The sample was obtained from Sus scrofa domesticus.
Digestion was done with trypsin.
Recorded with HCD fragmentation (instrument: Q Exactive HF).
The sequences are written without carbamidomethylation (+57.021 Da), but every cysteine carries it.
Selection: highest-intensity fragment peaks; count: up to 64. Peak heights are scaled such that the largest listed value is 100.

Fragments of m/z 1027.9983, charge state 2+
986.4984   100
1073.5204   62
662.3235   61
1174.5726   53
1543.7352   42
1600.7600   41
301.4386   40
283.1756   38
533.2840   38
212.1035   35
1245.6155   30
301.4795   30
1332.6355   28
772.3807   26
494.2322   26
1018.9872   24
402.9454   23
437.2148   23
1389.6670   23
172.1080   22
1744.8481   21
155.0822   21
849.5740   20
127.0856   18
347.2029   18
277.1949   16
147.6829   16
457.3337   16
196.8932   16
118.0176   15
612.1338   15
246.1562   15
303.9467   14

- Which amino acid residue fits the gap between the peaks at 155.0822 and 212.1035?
  The two peaks differ by 57.0213; this matches glycine (G), residue mass 57.0215.

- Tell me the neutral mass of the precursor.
  Applying (m/z − 1.00728) × 2 yields 2053.982 Da.

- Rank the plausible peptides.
  GPGVGSGPGGSATSPQVEWTAR - high

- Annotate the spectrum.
  246.1562 (y2); 347.2029 (y3); 533.2840 (y4); 662.3235 (y5); 986.4984 (y8); 1073.5204 (y9); 1174.5726 (y10); 1245.6155 (y11); 1332.6355 (y12); 1389.6670 (y13); 1543.7352 (y15); 772.3807 (y15^2); 1600.7600 (y16); 1744.8481 (y18); 155.0822 (b2); 212.1035 (b3); 437.2148 (b6-H2O); 494.2322 (b7-H2O); 127.0856 (a2); 1018.9872 (p-H2O^2)

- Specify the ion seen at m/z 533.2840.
  m/z 533.2840 is due to y4, that is, the last 4 residues (WTAR), charge 1+.

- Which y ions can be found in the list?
  y2, y3, y4, y5, y8, y9, y10, y11, y12, y13, y15, y16 and y18.

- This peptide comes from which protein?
  Myosin heavy chain 14 (MYH14, A0A8D1YSS1), residues 33 to 54 (not unique: other genes encoding it, 2).

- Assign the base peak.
  The peak at m/z 986.4984 is y8: the last 8 residues (PQVEWTAR), charge 1+.